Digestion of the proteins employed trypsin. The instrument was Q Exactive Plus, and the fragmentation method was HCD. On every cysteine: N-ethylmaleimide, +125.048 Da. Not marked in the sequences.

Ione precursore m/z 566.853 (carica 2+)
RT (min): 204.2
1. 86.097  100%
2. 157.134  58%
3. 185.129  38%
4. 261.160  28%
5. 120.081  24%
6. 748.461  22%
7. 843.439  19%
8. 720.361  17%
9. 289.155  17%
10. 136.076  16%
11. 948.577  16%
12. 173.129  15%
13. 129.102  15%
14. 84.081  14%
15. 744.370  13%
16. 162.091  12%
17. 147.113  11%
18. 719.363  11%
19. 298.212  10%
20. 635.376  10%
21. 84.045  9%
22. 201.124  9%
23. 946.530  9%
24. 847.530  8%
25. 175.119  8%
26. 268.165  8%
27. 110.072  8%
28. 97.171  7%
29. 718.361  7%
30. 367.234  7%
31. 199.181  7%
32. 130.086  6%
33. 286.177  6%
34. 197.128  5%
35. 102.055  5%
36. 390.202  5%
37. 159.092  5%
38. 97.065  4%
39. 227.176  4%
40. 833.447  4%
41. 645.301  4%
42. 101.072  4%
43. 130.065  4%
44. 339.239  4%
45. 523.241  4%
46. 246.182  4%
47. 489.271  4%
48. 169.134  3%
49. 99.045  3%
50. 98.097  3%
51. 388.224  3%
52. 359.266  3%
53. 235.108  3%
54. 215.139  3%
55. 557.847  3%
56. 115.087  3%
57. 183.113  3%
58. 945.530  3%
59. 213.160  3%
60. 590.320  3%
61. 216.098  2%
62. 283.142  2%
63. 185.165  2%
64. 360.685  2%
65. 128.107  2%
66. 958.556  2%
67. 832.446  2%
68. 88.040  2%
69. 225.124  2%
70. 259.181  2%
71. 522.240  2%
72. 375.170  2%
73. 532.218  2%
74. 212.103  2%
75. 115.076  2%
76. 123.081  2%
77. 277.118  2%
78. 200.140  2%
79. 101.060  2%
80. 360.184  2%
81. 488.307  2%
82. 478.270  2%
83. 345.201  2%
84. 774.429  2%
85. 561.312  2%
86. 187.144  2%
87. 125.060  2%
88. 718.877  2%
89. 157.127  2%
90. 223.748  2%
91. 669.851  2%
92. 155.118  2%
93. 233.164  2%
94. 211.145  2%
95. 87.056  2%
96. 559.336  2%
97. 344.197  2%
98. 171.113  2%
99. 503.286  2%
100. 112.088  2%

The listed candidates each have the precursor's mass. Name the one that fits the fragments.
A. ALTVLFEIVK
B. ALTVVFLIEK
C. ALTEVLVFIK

Answer: A

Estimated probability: 0.99
Fragment matches:
ion	m/z
y1 +K	147.113
y2 +V	246.182
y3 +I	359.266
y4 +E	488.307
y5 +F	635.376
y6 +L	748.461
y7 +V	847.530
y8 +T	948.577
b2 +AL	185.129
b3 +T	286.177
y1-H2O	129.102
y1-NH3	130.086
b3-H2O	268.165
b4-H2O	367.234
a2	157.134
parent-H2O(2+)	557.847
int(TV-CO)	173.129
int(TV-H2O)	183.113
int(VL-CO)	185.165
int(LT-CO)	187.144
int(LT-H2O)	197.128
int(TV)	201.124
int(VL)	213.160
int(LT)	215.139
int(LF-CO)	233.164
int(LF)	261.160
int(FE)	277.118
int(LFE)	390.202
int(VLFE)	489.271
int(LFEI)	503.286
E-H2O immonium	84.045
K-NH3 immonium	84.081
L/I immonium	86.097
E immonium	102.055
F immonium	120.081